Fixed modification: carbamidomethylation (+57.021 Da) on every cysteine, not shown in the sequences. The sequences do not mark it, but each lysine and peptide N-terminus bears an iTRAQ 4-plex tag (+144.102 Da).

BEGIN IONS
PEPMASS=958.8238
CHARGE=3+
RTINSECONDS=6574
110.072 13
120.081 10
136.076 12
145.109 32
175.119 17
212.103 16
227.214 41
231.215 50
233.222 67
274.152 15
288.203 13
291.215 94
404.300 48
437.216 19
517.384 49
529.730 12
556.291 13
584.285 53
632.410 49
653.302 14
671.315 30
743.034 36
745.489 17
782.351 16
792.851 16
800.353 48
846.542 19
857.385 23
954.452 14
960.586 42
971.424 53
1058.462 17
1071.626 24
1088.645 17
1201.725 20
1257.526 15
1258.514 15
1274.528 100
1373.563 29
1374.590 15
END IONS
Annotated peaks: y1 at 291.215 | y2 at 404.300 | y3 at 517.384 | y4 at 632.410 | y5 at 745.489 | y6 at 846.542 | y7 at 960.586 | y8 at 1088.645 | y9 at 1201.725 | b1 at 274.152 | b2 at 437.216 | b3 at 584.285 | b4 at 671.315 | b5 at 800.353 | b6 at 857.385 | b7 at 971.424 | b8 at 1058.462 | b10 at 1274.528 | y8-NH3 at 1071.626 | b4-H2O at 653.302 | b5-H2O at 782.351 | a3 at 556.291 | imm(F) at 120.081 | imm(Y) at 136.076 | intact tag at 145.109
Possible peptides:
  EYFSEGNSTDVQTALQNTIDLLK (confidence 0.99)
Mods: only the fixed ones
Share of listed intensity explained: 69%
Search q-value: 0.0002
Source protein: Glutamyl-tRNA(Gln) amidotransferase subunit A (gatA, Q5F8U8)
Protein positions: 263-285
Organism: Neisseria gonorrhoeae
Measured neutral mass: 2873.450 Da

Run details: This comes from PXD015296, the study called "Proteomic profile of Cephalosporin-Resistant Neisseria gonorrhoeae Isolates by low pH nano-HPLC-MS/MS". In terms of species, the sample is from Neisseria gonorrhoeae. The sample: material: cells; medium: GC agar; time: 20 h growth; extract: whole-cell lysate, tryptic peptides; itraq channels: reference strain ATCC 49226 (114) and three cephalosporin-resistant clinical isolates (115, 116, 117). Cleaved with trypsin. MS/MS acquired on Q Exactive.